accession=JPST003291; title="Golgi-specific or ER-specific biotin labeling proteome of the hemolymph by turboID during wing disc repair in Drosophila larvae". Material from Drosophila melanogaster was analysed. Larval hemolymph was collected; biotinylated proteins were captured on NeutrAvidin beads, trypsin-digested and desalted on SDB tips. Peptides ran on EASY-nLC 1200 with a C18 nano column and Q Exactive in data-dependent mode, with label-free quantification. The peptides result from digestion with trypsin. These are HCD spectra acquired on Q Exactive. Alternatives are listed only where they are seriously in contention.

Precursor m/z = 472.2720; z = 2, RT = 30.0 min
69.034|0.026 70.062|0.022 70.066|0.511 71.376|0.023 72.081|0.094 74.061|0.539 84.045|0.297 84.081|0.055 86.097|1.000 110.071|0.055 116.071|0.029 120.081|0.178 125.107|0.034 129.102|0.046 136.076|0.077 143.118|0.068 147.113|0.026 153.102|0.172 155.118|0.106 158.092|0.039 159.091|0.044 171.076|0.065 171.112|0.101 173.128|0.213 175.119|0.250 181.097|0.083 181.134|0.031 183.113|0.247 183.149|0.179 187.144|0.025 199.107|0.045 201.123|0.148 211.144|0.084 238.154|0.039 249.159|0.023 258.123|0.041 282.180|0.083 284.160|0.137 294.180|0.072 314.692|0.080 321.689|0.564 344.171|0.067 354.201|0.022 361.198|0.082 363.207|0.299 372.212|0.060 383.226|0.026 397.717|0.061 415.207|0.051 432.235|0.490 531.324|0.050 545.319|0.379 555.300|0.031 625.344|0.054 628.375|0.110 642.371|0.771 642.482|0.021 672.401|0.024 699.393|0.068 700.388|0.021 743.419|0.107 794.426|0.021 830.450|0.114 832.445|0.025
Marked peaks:
mz,ion
70.066,immonium P
74.061,immonium T
86.097,immonium L/I
158.092,y1-NH3
159.091,immonium W
171.112,internal TP-CO
173.128,a2
175.119,y1
181.097,internal TP-H2O
183.113,b2-H2O
183.149,internal PL-CO
199.107,internal TP
201.123,b2
211.144,internal PL
258.123,internal AW
282.180,internal PLA
284.160,b3-H2O
321.689,y5++
344.171,y2-NH3
361.198,y2
363.207,y6-H2O++
372.212,y6++
383.226,internal TPLA
415.207,y3-NH3
432.235,y3
545.319,y4
625.344,y5-NH3
642.371,y5
743.419,y6
830.450,y7
Best hit: LSTPLAWR (0.99)
Modified residues: none
Formula: C44H70N12O11
Intensity explained: 76%
Cleavages seen: 7 of 7
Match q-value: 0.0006
Protein: Hemolectin (Hml, Q9U5D0)
Residues: 2294-2301
Taxon: Drosophila melanogaster
Residues whose order the peaks leave open: none